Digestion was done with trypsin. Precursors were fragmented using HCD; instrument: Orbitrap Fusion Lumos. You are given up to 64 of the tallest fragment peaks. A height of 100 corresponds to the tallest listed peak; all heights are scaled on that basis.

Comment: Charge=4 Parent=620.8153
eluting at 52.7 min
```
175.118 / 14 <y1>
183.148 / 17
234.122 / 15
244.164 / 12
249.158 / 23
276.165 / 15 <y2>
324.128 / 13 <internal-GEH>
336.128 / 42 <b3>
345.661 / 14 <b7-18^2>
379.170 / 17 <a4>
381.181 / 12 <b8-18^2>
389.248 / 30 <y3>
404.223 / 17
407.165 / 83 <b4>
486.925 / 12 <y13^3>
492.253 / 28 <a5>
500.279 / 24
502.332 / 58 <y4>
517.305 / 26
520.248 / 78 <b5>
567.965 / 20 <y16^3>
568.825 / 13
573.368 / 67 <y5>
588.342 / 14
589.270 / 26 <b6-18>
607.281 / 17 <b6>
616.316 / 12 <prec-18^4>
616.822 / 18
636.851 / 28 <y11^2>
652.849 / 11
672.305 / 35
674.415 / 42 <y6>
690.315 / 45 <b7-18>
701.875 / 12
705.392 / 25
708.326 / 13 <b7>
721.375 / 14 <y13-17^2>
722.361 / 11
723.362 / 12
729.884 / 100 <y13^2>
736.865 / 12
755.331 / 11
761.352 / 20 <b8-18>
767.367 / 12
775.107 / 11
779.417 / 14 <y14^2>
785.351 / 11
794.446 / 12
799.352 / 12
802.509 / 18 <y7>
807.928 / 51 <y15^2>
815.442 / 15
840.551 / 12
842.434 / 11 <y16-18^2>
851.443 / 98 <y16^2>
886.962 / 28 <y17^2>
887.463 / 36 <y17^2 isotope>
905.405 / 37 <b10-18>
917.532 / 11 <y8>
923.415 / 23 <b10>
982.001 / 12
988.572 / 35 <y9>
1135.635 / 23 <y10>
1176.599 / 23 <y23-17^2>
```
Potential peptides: {"[Gln->pyro-Glu]-QSHAISTASGVGEHFADKTALITR": "99%"}
Molecular formula: C107H170N32O36; Mass error: -5.4 ppm; Backbone bonds with an ion: 20 of 23; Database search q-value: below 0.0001; Order taken from the database: Q1-H3, G12-E13